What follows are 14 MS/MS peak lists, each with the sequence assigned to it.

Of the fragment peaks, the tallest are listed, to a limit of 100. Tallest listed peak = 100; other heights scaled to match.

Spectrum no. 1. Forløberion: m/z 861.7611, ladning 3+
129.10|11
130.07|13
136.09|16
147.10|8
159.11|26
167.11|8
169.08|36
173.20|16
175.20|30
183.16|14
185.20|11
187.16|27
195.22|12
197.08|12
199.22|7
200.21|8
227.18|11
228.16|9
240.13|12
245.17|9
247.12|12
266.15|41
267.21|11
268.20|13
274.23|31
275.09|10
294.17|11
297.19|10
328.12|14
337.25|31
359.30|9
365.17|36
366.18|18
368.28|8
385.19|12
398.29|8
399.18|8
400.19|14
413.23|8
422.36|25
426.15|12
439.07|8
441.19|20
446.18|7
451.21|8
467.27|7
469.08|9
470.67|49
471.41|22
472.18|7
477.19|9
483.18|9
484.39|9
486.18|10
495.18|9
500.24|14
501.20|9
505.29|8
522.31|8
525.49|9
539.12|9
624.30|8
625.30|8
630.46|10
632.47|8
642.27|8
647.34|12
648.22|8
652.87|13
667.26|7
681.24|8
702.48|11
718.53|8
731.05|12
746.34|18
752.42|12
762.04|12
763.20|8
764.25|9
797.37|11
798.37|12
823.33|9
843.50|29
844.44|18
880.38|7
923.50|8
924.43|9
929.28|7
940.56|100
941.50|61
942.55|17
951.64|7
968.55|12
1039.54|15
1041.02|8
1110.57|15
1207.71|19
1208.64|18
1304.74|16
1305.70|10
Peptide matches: {"SVATGPM[Oxidation]T[Phospho]PQAAAPPAVPPVFPEVR": "90%", "SVAT[Phospho]GPM[Oxidation]TPQAAAPPAVPPVFPEVR": "5%"}
Interpreted peaks under the best match: a2 = 159.11 | b2-H2O = 169.08 | y1 = 175.20 | b2 = 187.16 | b3-H2O = 240.13 | y2 = 274.23 | b4 = 359.30 | b5-H2O = 398.29 | b5-NH3 = 399.18 | y7++ = 422.36 | y8++ = 470.67 | y4 = 500.24 | b7-H2O = 642.27 | y5 = 647.34 | y12++ = 652.87 | y6 = 746.34 | b8-H2O or y16++ = 823.33 | y7 = 843.50 | y7 isotope = 844.44 | y8-NH3 = 923.50 | y8 = 940.56 | y8 isotope = 941.50 | b10-H3PO4 = 968.55 | y9 or b11-H3PO4 = 1039.54 | y10 or b12-H3PO4 = 1110.57 | y11 = 1207.71 | y11 isotope = 1208.64 | y12 = 1304.74 | y12 isotope = 1305.70

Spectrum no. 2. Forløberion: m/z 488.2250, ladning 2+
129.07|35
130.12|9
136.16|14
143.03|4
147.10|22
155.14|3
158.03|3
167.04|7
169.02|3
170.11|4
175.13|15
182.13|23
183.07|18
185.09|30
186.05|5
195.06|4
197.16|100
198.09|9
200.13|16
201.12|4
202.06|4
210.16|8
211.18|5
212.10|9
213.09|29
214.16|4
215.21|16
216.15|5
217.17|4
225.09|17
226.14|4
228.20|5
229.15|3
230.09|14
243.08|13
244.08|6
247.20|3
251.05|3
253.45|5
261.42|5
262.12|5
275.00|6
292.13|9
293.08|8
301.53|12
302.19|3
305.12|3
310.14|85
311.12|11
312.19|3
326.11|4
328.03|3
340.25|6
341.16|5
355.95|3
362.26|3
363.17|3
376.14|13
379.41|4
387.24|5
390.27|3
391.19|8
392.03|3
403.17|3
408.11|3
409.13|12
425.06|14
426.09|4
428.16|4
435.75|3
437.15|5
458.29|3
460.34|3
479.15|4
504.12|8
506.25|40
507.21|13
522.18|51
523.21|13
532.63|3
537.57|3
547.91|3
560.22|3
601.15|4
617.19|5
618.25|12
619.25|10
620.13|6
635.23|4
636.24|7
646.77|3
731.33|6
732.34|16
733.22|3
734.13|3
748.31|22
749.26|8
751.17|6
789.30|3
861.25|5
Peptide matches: {"[Ammonia-loss]-QIDNPDYK": "99%"}
Interpreted peaks: y1-H2O = 129.07 | imm(Y) = 136.16 | y1 = 147.10 | a2 = 197.16 | b2 = 225.09 | y2-H2O = 292.13 | y2 = 310.14 | y6++ = 376.14 | y3-NH3 = 408.11 | y3 = 425.06 | y3 isotope = 426.09 | b4-NH3 = 437.15 | y4 = 522.18 | y4 isotope = 523.21 | y5-H2O = 618.25 | y5 = 636.24

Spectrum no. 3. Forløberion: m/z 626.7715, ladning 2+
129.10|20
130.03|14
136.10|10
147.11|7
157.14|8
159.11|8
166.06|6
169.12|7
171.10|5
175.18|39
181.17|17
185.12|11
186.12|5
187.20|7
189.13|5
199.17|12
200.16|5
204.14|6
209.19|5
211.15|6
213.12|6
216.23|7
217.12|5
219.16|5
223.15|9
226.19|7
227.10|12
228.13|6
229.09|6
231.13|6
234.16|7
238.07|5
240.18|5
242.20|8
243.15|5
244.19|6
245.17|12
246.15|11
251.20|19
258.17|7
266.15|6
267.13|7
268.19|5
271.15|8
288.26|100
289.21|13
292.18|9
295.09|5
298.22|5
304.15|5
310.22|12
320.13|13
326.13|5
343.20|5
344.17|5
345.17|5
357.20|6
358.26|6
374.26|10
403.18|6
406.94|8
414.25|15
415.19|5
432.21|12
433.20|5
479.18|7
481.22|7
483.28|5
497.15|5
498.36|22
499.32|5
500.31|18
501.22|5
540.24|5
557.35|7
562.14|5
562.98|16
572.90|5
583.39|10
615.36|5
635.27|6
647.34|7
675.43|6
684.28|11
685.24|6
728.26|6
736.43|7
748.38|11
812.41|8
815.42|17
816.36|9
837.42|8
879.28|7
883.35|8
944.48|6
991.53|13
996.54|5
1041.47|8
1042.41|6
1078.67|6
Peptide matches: {"M[Oxidation]PEMTM[Oxidation]PDIR": "95%"}
Interpreted peaks: y1-H2O = 157.14 | y1 = 175.18 | b2-H2O = 227.10 | b2 = 245.17 | y2 = 288.26 | b3 = 374.26 | y3 = 403.18 | y4-NH3 = 483.28 | y4 = 500.31 | y4 isotope = 501.22 | y5 = 647.34 | y6 = 748.38 | y8-NH3 = 991.53

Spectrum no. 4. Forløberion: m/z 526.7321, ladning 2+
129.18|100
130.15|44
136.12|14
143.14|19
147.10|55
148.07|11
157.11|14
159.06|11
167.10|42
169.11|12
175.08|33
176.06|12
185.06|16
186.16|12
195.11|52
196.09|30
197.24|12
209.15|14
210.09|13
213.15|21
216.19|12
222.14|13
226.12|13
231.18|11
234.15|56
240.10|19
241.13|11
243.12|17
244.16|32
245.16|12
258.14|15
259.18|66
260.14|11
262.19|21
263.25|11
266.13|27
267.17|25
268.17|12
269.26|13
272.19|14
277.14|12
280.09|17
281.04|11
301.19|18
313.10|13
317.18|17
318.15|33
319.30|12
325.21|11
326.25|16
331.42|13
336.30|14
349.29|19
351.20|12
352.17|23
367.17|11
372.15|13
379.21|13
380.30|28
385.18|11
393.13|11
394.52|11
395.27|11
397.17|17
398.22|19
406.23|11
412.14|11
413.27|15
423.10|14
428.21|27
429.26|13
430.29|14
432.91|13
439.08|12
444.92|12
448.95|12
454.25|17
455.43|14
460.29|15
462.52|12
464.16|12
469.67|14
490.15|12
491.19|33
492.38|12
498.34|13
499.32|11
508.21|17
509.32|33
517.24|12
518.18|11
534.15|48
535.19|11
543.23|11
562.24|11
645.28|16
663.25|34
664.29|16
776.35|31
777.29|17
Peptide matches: {"EM[Oxidation]LEGQDSK": "99%"}
Interpreted peaks: y1 = 147.10 | y2 = 234.15 | b2 = 277.14 | b3-H2O = 372.15 | y5 = 534.15 | y5 isotope = 535.19 | y6 = 663.25 | y6 isotope = 664.29 | y7 = 776.35 | y7 isotope = 777.29

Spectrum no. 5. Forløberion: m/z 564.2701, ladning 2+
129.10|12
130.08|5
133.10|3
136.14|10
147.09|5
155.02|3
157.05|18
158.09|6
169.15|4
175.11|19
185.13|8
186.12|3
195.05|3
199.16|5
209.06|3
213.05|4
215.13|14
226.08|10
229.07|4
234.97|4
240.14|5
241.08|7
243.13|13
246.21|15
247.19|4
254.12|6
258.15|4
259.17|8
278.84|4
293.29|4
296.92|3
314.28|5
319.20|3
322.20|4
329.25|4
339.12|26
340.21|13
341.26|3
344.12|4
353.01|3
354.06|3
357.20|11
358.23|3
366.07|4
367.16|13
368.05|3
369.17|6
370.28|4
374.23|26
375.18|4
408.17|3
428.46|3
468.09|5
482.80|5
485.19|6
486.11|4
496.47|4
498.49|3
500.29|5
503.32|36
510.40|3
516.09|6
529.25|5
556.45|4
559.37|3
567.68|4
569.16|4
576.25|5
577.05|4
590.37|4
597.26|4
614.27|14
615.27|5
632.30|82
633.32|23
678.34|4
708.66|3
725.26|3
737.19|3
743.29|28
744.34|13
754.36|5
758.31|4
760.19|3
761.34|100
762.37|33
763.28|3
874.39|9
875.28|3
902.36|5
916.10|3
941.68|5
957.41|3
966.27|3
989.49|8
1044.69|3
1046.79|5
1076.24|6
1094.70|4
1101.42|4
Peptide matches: {"[Ammonia-loss]-QAALEEEQAR": "99%"}
Interpreted peaks: a2 = 155.02 | y1-H2O = 157.05 | y1 = 175.11 | a3 = 226.08 | y2 = 246.21 | b3 = 254.12 | a4 = 339.12 | y3-NH3 = 357.20 | y3-NH3 isotope = 358.23 | b4 = 367.16 | b4 isotope = 368.05 | y3 = 374.23 | y3 isotope = 375.18 | y4 = 503.32 | y5-H2O = 614.27 | y5 = 632.30 | y5 isotope = 633.32 | y6-H2O = 743.29 | b7 = 754.36 | y6 = 761.34 | y6 isotope = 762.37 | y7 = 874.39 | y7 isotope = 875.28

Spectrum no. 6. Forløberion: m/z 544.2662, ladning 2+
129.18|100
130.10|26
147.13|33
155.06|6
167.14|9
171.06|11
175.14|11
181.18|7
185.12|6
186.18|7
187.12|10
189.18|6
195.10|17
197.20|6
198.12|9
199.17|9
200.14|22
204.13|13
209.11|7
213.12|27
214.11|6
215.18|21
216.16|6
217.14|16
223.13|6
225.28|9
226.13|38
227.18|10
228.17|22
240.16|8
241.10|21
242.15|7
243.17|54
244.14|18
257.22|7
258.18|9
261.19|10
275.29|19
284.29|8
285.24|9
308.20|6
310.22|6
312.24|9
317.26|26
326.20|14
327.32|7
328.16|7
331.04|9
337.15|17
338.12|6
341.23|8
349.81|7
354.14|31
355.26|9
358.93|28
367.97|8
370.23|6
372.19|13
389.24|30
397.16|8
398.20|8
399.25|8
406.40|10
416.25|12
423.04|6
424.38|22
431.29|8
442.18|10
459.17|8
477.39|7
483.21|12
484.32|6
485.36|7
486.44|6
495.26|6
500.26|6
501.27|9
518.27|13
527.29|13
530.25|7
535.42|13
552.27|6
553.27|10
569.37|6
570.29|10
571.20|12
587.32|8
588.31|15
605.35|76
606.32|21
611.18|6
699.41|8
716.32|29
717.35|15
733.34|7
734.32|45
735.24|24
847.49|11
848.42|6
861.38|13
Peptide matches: {"[Ammonia-loss]-QELESENKK": "99%"}
Interpreted peaks: y1-H2O = 129.18 | y1 = 147.13 | a2 = 213.12 | b2-H2O = 223.13 | b2 = 241.10 | y2-H2O = 257.22 | y2-NH3 = 258.18 | y2 = 275.29 | a3 = 326.20 | b3-NH3 = 337.15 | b3 = 354.14 | b3 isotope = 355.26 | y3-NH3 = 372.19 | y3 = 389.24 | y7++ = 424.38 | b4 = 483.21 | y4-H2O = 500.26 | y4-NH3 = 501.27 | y4 = 518.27 | precursor-H2O++ = 535.42 | b5-H2O = 552.27 | b5-NH3 = 553.27 | b5 = 570.29 | y5-H2O = 587.32 | y5-NH3 = 588.31 | y5 = 605.35 | y5 isotope = 606.32 | b6 = 699.41 | y6-H2O = 716.32 | y6 = 734.32 | y6 isotope = 735.24 | y7 = 847.49 | y7 isotope = 848.42

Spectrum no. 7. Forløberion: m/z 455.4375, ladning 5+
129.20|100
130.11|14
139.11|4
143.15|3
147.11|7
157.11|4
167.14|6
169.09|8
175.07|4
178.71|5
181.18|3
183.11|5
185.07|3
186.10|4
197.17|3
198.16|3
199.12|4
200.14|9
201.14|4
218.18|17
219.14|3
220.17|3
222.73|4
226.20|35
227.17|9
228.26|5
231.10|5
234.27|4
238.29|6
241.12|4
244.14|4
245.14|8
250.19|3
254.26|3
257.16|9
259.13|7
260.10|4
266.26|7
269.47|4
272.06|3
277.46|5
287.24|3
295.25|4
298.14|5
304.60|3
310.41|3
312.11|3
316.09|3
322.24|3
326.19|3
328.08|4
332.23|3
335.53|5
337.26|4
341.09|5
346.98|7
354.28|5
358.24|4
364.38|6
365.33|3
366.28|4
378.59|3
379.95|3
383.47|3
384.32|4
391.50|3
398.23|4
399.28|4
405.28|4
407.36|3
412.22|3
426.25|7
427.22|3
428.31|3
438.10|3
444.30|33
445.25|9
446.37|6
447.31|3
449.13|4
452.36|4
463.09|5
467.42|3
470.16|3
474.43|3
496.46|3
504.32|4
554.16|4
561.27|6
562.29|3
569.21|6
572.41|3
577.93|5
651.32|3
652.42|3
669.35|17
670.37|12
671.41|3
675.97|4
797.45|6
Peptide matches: {"AKSPM[Oxidation]PKS[Phospho]PVEEVKPKPEAK": "90%", "AKS[Phospho]PM[Oxidation]PKSPVEEVKPKPEAK": "5%"}
Interpreted peaks under the best match: y1-H2O = 129.20 | y1 = 147.11 | b2 = 200.14 | y2 = 218.18 | b5-H2O++ = 257.16 | y4 = 444.30 | y4 isotope = 445.25 | y5 = 572.41 | y6 = 669.35 | y7 = 797.45

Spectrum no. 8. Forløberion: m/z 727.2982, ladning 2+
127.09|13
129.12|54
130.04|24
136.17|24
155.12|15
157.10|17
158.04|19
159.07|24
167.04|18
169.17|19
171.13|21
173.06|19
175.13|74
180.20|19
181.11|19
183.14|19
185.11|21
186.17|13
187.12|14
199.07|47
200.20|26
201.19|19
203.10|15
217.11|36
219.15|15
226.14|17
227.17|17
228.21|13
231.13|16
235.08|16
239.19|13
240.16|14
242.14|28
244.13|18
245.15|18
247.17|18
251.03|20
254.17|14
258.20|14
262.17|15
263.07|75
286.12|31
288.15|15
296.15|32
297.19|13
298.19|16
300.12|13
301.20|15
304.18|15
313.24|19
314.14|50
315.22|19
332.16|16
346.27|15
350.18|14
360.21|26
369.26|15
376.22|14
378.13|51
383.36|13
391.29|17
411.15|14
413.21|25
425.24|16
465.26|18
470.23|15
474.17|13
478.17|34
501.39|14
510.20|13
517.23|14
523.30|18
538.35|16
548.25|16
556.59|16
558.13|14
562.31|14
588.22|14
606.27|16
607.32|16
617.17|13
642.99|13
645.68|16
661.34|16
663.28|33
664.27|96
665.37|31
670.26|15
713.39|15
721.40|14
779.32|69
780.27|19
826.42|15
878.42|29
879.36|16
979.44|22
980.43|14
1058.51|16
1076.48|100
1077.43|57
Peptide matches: {"M[Oxidation]DDPTVDWSSER": "99%"}
Interpreted peaks: y1-H2O = 157.10 | y1-NH3 = 158.04 | imm(W) = 159.07 | y1 = 175.13 | a2 = 235.08 | b2 = 263.07 | y2-H2O = 286.12 | y2 = 304.18 | a3 = 350.18 | b3 = 378.13 | y3 = 391.29 | y4 = 478.17 | b5-H2O = 558.13 | y5 = 664.27 | y5 isotope = 665.37 | y6 = 779.32 | y6 isotope = 780.27 | y7 = 878.42 | y7 isotope = 879.36 | y8 = 979.44 | y8 isotope = 980.43 | y9-H2O = 1058.51 | y9 = 1076.48 | y9 isotope = 1077.43

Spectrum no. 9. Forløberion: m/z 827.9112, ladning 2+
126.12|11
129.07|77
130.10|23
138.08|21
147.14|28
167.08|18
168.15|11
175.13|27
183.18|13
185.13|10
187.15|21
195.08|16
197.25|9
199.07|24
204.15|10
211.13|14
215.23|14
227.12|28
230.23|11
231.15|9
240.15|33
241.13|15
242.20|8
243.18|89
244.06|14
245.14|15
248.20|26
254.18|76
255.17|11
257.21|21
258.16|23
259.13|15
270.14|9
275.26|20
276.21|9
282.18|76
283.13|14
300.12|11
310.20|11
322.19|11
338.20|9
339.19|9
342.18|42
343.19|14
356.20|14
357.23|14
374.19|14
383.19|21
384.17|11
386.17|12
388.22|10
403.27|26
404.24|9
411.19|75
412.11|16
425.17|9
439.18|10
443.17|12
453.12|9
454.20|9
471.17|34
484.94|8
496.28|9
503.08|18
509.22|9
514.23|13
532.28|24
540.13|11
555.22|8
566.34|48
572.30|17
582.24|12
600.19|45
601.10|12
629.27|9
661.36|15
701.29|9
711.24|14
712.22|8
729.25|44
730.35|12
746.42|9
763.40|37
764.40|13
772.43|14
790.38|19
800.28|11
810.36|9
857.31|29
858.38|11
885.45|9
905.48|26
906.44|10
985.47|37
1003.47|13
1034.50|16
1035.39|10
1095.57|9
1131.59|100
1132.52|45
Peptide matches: {"[Dehydrated]-EGLELPEDEEEKKK": "99%"}
Interpreted peaks: y1-H2O = 129.07 | y1 = 147.14 | a3 = 254.18 | y2-H2O = 257.21 | y2-NH3 = 258.16 | y2 = 275.26 | b3 = 282.18 | a4 = 383.19 | y3 = 403.27 | y3 isotope = 404.24 | b4 = 411.19 | b4 isotope = 412.11 | a5 = 496.28 | y4 = 532.28 | y9++ = 566.34 | y5 = 661.36 | y6-H2O or y13++ = 772.43 | y6 = 790.38 | y7 = 905.48 | y7 isotope = 906.44 | y8 = 1034.50 | y8 isotope = 1035.39 | y9 = 1131.59 | y9 isotope = 1132.52

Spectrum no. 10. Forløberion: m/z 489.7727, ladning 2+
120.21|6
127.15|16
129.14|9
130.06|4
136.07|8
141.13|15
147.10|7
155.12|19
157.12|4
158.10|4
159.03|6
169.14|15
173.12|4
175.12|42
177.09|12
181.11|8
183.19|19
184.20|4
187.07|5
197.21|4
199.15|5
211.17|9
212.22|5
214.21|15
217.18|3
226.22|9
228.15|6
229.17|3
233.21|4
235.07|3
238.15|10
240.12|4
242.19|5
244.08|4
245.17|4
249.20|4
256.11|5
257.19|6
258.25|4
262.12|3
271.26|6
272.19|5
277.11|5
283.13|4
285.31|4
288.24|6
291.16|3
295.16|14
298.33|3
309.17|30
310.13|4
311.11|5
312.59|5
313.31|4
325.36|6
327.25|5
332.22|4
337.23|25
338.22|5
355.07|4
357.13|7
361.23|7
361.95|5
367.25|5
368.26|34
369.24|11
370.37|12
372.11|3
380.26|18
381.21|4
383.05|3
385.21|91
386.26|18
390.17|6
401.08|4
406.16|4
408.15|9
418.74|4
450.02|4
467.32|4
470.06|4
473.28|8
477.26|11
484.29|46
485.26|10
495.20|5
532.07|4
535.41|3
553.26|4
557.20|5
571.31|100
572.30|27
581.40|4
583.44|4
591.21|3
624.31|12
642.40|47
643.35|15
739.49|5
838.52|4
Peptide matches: {"[Ammonia-loss]-QAGPASVPLR": "99%"}
Interpreted peaks: a2 = 155.12 | y1-H2O = 157.12 | y1-NH3 = 158.10 | y1 = 175.12 | b2 = 183.19 | b3 = 240.12 | y2 = 288.24 | a4 = 309.17 | b4 = 337.23 | y3-H2O = 367.25 | y3-NH3 = 368.26 | y3-NH3 isotope = 369.24 | y7++ = 370.37 | y3 = 385.21 | y3 isotope = 386.26 | b5-H2O = 390.17 | b5 = 408.15 | b6-H2O = 477.26 | y4 = 484.29 | y4 isotope = 485.26 | b6 = 495.20 | y5 = 571.31 | y5 isotope = 572.30 | y6 = 642.40 | y6 isotope = 643.35 | y7 = 739.49

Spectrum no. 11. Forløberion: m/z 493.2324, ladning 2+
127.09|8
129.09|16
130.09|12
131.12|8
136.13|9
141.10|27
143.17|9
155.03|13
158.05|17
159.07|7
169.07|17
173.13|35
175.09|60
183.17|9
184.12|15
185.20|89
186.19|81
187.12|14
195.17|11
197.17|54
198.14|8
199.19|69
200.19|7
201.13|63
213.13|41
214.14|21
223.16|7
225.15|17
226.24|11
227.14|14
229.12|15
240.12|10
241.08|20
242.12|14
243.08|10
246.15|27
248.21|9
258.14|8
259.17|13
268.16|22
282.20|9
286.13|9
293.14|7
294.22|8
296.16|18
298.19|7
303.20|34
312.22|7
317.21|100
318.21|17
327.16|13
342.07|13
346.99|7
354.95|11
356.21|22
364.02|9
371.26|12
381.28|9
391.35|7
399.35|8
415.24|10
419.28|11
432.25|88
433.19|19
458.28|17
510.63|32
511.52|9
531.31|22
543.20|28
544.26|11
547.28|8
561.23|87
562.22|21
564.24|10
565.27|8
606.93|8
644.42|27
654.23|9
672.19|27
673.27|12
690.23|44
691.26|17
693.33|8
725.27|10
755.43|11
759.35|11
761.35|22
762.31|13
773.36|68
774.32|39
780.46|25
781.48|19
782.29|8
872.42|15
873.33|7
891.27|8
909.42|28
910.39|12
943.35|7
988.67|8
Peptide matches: {"[Ammonia-loss]-QLAEEDAAR": "99%"}
Interpreted peaks: y1-NH3 = 158.05 | y1 = 175.09 | a2 = 197.17 | b2 = 225.15 | y2-NH3 = 229.12 | y2 = 246.15 | a3 = 268.16 | b3 = 296.16 | y3 = 317.21 | y7++ = 381.28 | y4-NH3 = 415.24 | y4 = 432.25 | y4 isotope = 433.19 | y5 = 561.23 | y5 isotope = 562.22 | y6 = 690.23 | y6 isotope = 691.26 | y7 = 761.35 | y7 isotope = 762.31

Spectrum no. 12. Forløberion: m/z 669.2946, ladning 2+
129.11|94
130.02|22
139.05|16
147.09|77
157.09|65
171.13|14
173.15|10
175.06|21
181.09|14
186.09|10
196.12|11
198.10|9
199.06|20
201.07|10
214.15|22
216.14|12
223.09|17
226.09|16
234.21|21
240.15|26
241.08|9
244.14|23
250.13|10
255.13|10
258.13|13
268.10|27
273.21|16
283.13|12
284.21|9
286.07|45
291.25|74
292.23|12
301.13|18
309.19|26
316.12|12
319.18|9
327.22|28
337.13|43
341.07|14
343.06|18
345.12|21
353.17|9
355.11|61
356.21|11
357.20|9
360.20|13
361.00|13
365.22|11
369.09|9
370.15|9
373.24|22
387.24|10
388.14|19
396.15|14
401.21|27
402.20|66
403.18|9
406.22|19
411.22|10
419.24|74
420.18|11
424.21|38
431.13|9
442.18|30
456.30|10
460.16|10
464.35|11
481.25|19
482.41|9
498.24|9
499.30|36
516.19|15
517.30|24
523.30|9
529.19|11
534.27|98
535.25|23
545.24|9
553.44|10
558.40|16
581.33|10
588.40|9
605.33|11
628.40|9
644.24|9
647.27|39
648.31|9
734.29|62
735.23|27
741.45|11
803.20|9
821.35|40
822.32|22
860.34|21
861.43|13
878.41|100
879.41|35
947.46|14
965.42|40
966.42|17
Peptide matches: {"[Ammonia-loss]-QSSSSGSSIDQGSK": "99%"}
Interpreted peaks: y1-H2O = 129.11 | y1 = 147.09 | a2 = 171.13 | b2-H2O = 181.09 | b2 = 199.06 | y2-H2O = 216.14 | y2 = 234.21 | a3 = 258.13 | b3-H2O = 268.10 | b3 = 286.07 | y3 = 291.25 | a4 = 345.12 | b4-H2O = 355.11 | b4-H2O isotope = 356.21 | b4 = 373.24 | y4-H2O = 401.21 | y4-NH3 or y8-H2O++ = 402.20 | y4 = 419.24 | y4 isotope = 420.18 | b5-H2O = 442.18 | b5 = 460.16 | y5-H2O = 516.19 | b6 or y5-NH3 = 517.30 | y5 = 534.27 | y5 isotope = 535.25 | y6 = 647.27 | y6 isotope = 648.31 | y7 = 734.29 | y7 isotope = 735.23 | y8 = 821.35 | y8 isotope = 822.32 | y9-H2O = 860.34 | y9-H2O isotope = 861.43 | y9 = 878.41 | y9 isotope = 879.41 | y10-H2O = 947.46 | y10 = 965.42 | y10 isotope = 966.42

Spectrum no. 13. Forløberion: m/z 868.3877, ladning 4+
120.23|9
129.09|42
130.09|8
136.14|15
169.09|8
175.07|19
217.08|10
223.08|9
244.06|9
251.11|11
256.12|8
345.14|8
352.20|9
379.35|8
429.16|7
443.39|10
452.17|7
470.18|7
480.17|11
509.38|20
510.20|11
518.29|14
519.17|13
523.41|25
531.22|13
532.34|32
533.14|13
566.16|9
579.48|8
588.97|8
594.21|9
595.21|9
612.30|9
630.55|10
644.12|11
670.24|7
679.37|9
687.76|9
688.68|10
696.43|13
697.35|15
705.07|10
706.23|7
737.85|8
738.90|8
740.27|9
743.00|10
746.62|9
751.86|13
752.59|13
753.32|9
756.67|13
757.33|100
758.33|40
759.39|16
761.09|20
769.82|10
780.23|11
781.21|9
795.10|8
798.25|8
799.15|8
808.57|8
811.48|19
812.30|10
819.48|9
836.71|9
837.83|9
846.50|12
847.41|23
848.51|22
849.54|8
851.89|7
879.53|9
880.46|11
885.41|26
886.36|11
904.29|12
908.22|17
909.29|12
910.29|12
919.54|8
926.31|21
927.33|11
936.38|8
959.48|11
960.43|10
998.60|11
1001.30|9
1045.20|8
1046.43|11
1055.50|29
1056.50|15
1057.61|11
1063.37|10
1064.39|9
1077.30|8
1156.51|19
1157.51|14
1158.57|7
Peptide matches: {"EGSSHNWQHIT[Phospho]DQIGM[Oxidation]FCFTGLKPEQVER": "99%"}
Interpreted peaks: b2-H2O = 169.09 | y1 = 175.07 | b3-H2O = 256.12 | y6++ = 379.35 | a5 = 470.18 | b5-H2O = 480.17 | y4 = 531.22 | b9++ = 532.34 | b10++ = 588.97 | b6-H2O = 594.21 | b11++ = 679.37 | b12-H3PO4++ = 687.76 | y6-NH3 = 740.27 | b13-H3PO4++ = 751.86 | y6 = 757.33 | y6 isotope = 758.33 | b7-H2O = 780.23 | b7 = 798.25 | b14-H3PO4++ = 808.57 | y15++ = 879.53 | y7 = 885.41 | y7 isotope = 886.36 | b8 = 926.31 | b8 isotope = 927.33 | y16++ = 936.38 | b16++ = 959.48 | y8 = 998.60 | y9 = 1055.50 | y9 isotope = 1056.50 | b9 = 1063.37 | y10 = 1156.51 | y10 isotope = 1157.51

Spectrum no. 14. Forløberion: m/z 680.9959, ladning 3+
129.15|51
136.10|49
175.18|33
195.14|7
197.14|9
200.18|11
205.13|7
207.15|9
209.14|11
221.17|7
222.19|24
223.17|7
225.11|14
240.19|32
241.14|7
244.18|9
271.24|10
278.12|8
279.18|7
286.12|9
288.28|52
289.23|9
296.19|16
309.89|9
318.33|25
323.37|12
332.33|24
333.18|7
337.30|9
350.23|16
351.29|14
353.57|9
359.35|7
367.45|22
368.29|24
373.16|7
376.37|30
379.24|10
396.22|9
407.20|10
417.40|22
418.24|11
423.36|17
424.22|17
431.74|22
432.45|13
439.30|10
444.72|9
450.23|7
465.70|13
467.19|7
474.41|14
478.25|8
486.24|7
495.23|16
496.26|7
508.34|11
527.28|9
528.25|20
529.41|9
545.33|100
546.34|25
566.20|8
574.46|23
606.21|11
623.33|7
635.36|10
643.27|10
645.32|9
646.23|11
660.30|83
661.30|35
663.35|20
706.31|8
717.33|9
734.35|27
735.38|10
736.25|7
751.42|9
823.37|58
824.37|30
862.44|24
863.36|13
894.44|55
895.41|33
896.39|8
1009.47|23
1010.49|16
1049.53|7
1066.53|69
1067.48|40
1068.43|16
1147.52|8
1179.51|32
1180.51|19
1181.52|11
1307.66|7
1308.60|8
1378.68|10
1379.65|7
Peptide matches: {"[Ammonia-loss]-QKQASHAQLGDAYDQEIR": "99%"}
Interpreted peaks: imm(Y) = 136.10 | y1 = 175.18 | y3++ = 209.14 | b2-H2O = 222.19 | b2 = 240.19 | y2-NH3 = 271.24 | y2 = 288.28 | b6++ = 332.33 | b3-H2O = 350.23 | b3 = 368.29 | b12+++ = 407.20 | y3 = 417.40 | b8++ = 431.74 | b4 = 439.30 | y4-H2O = 527.28 | y4-NH3 = 528.25 | y4-NH3 isotope = 529.41 | y4 = 545.33 | y4 isotope = 546.34 | b11++ = 574.46 | a6 = 635.36 | b6-H2O or y11-H2O++ = 645.32 | y5 = 660.30 | y5 isotope = 661.30 | b6 = 663.35 | b7-NH3 = 717.33 | b7 = 734.35 | b7 isotope = 735.38 | y6 = 823.37 | y6 isotope = 824.37 | b8 = 862.44 | b8 isotope = 863.36 | y7 = 894.44 | y7 isotope = 895.41 | y8 = 1009.47 | y8 isotope = 1010.49 | y9-NH3 = 1049.53 | y9 = 1066.53 | y9 isotope = 1067.48 | b11 = 1147.52 | y10 = 1179.51 | y10 isotope = 1180.51 | y11 = 1307.66 | y12 = 1378.68 | y12 isotope = 1379.65

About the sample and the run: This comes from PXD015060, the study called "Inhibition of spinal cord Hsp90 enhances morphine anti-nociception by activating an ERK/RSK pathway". The origin of the sample is Mus musculus. The spectra were recorded on Orbitrap Fusion Lumos. The fragment scans are low resolution (about ±0.5 m/z).